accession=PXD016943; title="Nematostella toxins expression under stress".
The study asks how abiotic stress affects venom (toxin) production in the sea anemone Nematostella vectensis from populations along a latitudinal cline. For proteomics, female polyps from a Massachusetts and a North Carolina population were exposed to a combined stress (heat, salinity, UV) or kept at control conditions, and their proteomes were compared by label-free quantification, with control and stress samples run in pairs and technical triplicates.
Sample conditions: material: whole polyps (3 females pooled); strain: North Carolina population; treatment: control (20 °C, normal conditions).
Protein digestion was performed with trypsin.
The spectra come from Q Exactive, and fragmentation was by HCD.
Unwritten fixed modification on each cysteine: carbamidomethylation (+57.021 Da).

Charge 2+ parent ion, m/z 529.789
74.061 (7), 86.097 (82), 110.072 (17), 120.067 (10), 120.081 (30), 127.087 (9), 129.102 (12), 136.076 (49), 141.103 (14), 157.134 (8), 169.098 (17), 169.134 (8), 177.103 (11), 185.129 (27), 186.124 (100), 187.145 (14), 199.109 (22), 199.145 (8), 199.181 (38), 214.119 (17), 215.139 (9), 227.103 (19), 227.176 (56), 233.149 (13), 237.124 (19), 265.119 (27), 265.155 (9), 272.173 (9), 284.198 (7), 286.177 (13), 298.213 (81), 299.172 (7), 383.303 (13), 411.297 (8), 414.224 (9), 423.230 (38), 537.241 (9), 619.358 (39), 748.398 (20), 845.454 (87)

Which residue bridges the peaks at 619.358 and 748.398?
That is a gap of 129.040, so it matches glutamate (E) (residue mass 129.043).

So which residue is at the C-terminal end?
The residue is arginine (R).

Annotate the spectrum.
| m/z | ion |
|---|---|
| 272.173 | y(2) |
| 619.358 | y(5) |
| 748.398 | y(6) |
| 845.454 | y(7) |
| 423.230 | y(7)^2+ |
| 214.119 | b(2) |
| 414.224 | y(7)-H2O^2+ |
| 186.124 | a(2) |
| 199.109 | int. PE-CO |
| 227.103 | int. PE |
| 86.097 | immonium L/I |
| 120.081 | immonium F |

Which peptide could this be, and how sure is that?
NVPESFLPR, probability 0.98

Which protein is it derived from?
Vitellogenin (NEMVEDRAFT_v1g205229, A7S177), residues 736 to 744.

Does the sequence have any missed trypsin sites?
Count: 0.

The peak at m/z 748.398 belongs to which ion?
m/z 748.398 is due to y(6), that is, the last 6 residues (ESFLPR), charge 1+.